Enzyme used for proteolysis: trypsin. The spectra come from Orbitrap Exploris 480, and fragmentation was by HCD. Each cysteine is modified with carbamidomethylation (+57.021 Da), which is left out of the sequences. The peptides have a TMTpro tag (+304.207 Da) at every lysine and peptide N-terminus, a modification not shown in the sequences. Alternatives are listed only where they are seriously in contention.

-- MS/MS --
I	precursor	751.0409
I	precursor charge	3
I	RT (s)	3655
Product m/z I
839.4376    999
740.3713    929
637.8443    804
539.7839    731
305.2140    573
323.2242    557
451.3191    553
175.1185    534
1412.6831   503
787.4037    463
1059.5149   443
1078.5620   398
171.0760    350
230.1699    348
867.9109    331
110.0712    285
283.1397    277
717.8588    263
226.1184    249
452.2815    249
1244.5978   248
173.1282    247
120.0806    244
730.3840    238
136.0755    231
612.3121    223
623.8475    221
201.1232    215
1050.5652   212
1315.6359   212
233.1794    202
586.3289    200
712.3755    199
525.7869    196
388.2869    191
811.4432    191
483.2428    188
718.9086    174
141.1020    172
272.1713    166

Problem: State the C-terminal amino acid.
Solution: Arginine, R.

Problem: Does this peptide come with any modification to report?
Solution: Negative.

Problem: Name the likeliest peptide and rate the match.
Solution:
#1 FCQVPAGGAGGGTGGSGPGLSR | 0.99

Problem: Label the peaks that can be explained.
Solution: 175.1185 [y1] | 586.3289 [y6] | 730.3840 [y8] | 787.4037 [y9] | 1059.5149 [y13] | 1244.5978 [y16] | 1315.6359 [y17] | 1412.6831 [y18] | 452.2815 [b1] | 612.3121 [b2] | 740.3713 [b3] | 839.4376 [b4] | 712.3755 [a3] | 811.4432 [a4] | 173.1282 [int. LS-CO] | 201.1232 [int. LS] | 226.1184 [int. PAG] | 283.1397 [int. PAGG] | 120.0806 [imm. F] | 305.2140 [whole tag]

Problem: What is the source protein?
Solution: Latent-transforming growth factor beta-binding protein 3 (LTBP3, Q9NS15), residues 139 to 160.

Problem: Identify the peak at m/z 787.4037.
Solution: The peak at m/z 787.4037 is assigned to y9, which represents the last 9 residues (GGSGPGLSR), charge 1+.

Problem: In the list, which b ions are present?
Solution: b1, b2, b3 and b4.